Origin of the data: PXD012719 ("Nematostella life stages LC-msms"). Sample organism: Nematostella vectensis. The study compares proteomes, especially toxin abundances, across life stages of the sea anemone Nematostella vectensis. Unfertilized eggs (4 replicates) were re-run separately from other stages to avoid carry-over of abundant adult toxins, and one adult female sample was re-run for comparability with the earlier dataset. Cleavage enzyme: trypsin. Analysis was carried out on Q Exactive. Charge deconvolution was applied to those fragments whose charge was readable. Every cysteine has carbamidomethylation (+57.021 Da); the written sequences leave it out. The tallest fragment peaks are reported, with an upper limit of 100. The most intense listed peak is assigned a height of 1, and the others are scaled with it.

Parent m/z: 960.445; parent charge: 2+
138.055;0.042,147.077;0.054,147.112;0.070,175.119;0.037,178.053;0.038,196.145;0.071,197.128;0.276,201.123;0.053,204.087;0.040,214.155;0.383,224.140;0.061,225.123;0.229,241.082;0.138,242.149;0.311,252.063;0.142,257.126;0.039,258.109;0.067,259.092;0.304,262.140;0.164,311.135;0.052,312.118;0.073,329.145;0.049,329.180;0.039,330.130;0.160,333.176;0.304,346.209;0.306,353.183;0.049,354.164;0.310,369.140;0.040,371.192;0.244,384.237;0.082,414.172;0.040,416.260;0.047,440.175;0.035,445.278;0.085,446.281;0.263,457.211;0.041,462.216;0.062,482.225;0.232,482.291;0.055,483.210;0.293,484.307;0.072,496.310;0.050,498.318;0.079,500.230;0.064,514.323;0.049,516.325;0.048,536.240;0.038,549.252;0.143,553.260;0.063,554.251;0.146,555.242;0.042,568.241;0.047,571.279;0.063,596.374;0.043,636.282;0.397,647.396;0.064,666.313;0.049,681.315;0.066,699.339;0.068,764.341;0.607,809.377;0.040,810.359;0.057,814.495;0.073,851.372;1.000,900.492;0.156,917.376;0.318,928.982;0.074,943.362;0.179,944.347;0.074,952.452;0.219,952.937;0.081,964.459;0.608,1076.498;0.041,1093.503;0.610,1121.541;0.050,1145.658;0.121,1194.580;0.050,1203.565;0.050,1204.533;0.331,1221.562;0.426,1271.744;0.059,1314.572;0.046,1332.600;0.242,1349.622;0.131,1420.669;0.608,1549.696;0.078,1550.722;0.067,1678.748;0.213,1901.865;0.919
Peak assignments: 147.112 y1 +K | 262.140 y2 +D | 333.176 y3 +A | 462.216 y4 +E | 549.252 y5 +S | 636.282 y6 +S | 764.341 y8 +GA | 851.372 y9 +S | 964.459 y10 +L | 1093.503 y11 +E | 1221.562 y12 +Q | 1349.622 y13 +Q | 1420.669 y14 +A | 1549.696 y15 +E | 1678.748 y16 +E | 242.149 b2 +QL | 371.192 b3 +E | 500.230 b4 +E | 571.279 b5 +A | 699.339 b6 +Q | 1203.565 y12-H2O | 1204.533 y12-NH3 | 1332.600 y13-NH3 | 666.313 y13-H2O++ | 224.140 b2-H2O | 225.123 b2-NH3 | 353.183 b3-H2O | 354.164 b3-NH3 | 482.225 b4-H2O | 483.210 b4-NH3 | 553.260 b5-H2O | 554.251 b5-NH3 | 681.315 b6-H2O | 809.377 b7-H2O | 810.359 b7-NH3 | 214.155 a2 | 201.123 internal LS | 241.082 internal EE-H2O | 257.126 internal QQ | 258.109 internal QE | 259.092 internal EE | 311.135 internal EAQ-H2O | 312.118 internal EEA-H2O | 329.145 internal EAQ | 329.180 internal LSGA | 330.130 internal EEA
Matches:
1. QLEEAQQELSGASSEADK - firm
Mods: none
Calculated monoisotopic mass: 1918.8756 Da
Matched intensity: 67%
Cleavages seen: 15 of 17
From protein: ATP synthase F(1) complex subunit delta, mitochondrial (NEMVEDRAFT_v1g186353, A7S6P8)
Measured neutral mass: 1918.875 Da
Order not fixed by the main ion series: Q1-L2, G11-A12